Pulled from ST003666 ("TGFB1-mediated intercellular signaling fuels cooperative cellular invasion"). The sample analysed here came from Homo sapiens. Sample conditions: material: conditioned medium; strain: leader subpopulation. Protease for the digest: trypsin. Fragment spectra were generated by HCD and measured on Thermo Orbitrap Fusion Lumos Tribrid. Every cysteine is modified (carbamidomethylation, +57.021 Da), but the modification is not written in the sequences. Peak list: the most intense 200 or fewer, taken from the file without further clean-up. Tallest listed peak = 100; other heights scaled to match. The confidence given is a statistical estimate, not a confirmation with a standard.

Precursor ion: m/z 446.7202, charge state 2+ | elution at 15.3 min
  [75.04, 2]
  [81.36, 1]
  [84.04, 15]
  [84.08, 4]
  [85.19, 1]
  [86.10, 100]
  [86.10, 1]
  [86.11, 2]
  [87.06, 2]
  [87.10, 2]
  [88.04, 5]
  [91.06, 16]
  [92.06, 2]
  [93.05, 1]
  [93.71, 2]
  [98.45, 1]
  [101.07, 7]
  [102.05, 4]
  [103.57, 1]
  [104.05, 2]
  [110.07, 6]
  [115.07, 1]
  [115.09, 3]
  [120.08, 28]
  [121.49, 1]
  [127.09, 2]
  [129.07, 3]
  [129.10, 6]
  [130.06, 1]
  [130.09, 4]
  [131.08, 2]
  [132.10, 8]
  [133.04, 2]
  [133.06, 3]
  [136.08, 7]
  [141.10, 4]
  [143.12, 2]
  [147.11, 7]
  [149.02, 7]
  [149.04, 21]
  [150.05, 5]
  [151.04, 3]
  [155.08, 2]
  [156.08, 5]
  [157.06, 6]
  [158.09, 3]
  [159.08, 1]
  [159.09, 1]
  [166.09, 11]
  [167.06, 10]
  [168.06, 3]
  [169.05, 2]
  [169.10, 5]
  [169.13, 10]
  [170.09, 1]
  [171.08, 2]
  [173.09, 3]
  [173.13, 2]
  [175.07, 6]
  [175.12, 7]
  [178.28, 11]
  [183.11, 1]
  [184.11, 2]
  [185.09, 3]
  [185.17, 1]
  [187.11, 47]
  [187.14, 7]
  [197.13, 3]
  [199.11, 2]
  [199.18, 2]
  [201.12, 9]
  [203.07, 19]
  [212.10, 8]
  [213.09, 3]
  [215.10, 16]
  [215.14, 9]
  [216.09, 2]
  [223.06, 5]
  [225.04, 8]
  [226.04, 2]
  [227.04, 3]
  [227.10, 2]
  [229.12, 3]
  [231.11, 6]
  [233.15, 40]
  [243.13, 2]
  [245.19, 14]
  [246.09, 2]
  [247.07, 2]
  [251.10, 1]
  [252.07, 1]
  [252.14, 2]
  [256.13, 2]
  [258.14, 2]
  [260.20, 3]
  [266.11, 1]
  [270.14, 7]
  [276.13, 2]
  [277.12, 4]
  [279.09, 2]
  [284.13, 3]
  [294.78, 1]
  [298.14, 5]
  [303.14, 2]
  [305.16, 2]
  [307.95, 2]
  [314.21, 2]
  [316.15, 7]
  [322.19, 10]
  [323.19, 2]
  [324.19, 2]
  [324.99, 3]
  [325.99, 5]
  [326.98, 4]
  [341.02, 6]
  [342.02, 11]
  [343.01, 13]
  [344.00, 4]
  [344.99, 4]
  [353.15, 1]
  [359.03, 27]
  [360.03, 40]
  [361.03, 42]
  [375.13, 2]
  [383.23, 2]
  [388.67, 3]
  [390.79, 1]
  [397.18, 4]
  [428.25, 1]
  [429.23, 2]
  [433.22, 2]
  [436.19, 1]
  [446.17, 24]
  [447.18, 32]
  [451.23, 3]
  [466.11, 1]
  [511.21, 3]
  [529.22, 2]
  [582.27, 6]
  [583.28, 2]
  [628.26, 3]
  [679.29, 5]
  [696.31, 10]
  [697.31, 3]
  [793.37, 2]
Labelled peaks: {"175.12": "y1 +R", "322.19": "y2 +F", "451.23": "y3 +E", "582.27": "y4 +M", "696.31": "y5 +N", "793.37": "y6 +P", "397.18": "y6²⁺", "197.13": "b2 +VP", "158.09": "y1-NH3", "305.16": "y2-NH3", "433.22": "y3-H2O", "679.29": "y5-NH3", "388.67": "y6-NH3²⁺", "169.13": "a2", "84.04": "immonium E-H2O", "87.06": "immonium N", "102.05": "immonium E", "104.05": "immonium M", "120.08": "immonium F", "323.19": "y2 13C", "697.31": "y5 13C"}
Suggested sequence: VPNMEFR, probable, 85%
PTMs: none | Molecular formula: C39H61N11O11S | Theoretical neutral mass: 891.4273 Da | Bond coverage: 6 of 6 | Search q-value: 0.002 | From protein: Exportin-2 (CSE1L, P55060) | Neutral mass: 891.426 Da | Specificity: one end was not made by the enzyme